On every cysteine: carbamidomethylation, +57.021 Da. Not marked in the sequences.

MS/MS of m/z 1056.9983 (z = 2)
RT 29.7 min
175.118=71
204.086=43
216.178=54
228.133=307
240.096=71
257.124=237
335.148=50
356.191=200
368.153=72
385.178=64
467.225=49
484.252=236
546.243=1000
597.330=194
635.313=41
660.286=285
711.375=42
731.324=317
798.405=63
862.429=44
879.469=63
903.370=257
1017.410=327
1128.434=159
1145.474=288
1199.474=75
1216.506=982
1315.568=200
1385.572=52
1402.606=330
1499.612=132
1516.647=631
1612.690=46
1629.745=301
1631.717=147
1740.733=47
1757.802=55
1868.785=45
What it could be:
1. VQQQLNSVAQNGDANPNCR: 99%
Molecular formula: C83H137N31O32S; Bonds covered: 15 of 18; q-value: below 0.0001; Observed mass: 2111.982 Da; Order not fixed by the main ion series: V1-Q2, G12-D13, P16-N17
Ions assigned:
y(1)+: 175.118
b(2)+: 228.133
int(QQ): 257.124
y(2)+: 335.148
b(3)+: 356.191
int(QQQ): 385.178
b(4)-NH3+: 467.225
b(4)+: 484.252
y(4)+: 546.243
b(5)+: 597.330
y(5)+: 660.286
b(6)+: 711.375
y(6)+: 731.324
b(7)+: 798.405
b(8)-H2O+: 879.469
y(8)+: 903.370
y(9)+: 1017.410
y(10)-NH3+: 1128.434
y(10)+: 1145.474
y(11)-NH3+: 1199.474
y(11)+: 1216.506
y(12)+: 1315.568
y(13)-NH3+: 1385.572
y(13)+: 1402.606
y(14)-NH3+: 1499.612
y(14)+: 1516.647
y(15)+: 1629.745
y(16)+: 1757.802

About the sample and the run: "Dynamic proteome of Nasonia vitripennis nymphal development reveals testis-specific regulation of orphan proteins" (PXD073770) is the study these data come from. The sample was prepared from Nasonia vitripennis. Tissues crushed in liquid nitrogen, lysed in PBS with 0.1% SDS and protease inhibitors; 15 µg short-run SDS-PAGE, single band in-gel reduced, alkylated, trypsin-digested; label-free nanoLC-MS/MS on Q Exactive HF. Proteins were proteolysed with trypsin. Note that the instrument was Q Exactive HF.